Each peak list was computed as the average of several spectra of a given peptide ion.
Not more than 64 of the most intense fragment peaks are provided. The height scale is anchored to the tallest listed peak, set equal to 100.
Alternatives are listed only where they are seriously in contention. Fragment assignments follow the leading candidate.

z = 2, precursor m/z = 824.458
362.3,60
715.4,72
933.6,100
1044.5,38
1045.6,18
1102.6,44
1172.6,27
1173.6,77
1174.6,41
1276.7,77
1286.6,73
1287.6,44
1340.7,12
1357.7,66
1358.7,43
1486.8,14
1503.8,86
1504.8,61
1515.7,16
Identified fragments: 362.3 [y2], 933.6 [y7], 1276.7 [y10], 715.4 [b5], 1102.6 [b8], 1173.6 [b9], 1286.6 [b10], 1357.7 [b11], 1044.5 [y8-NH3], 1172.6 [y9-NH3], 1340.7 [b11-NH3], 1045.6 [y8-NH3 iso1], 1174.6 [b9 iso1], 1287.6 [b10 iso1], 1358.7 [b11 iso1]
Best match: [+144.1021]-NLSQQC[+57.0215]LNALAK[+144.1021]
P(correct): 99%
PTMs: an iTRAQ 4-plex tag on the N-terminus, carbamidomethylation on C6 and an iTRAQ 4-plex tag on K12
Elemental formula: C64[13C]6H122N20[15N]2O21S
Calculated monoisotopic mass: 1646.9018 Da
Cleavages seen: 6 of 11

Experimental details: Taxonomy: Arabidopsis thaliana. Frag. method: CID. MS2 resolution: low (0.5 m/z tolerance).